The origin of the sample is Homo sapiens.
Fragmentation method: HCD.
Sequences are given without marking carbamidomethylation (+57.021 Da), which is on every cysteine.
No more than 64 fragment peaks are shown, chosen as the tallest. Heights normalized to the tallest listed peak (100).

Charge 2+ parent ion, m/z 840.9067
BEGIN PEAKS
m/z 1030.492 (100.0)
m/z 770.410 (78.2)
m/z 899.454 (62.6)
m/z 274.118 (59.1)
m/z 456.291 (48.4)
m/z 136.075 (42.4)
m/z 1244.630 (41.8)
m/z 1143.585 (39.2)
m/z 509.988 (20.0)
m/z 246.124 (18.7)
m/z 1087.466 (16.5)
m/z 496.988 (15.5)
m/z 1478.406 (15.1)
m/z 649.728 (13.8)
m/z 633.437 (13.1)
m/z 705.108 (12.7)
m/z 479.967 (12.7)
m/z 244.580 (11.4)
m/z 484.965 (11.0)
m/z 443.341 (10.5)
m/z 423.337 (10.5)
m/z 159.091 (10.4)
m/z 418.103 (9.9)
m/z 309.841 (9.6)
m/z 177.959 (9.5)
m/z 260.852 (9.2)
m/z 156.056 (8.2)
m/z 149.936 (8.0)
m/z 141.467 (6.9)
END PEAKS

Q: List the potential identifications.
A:
- SWYTLMEGQEPIAR (prob. 99%)

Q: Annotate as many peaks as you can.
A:
mz,ion
1030.492,y9
770.410,y7
899.454,y8
274.118,b2
456.291,y4
136.075,Y immonium
1244.630,y11
1143.585,y10
246.124,a2
159.091,W immonium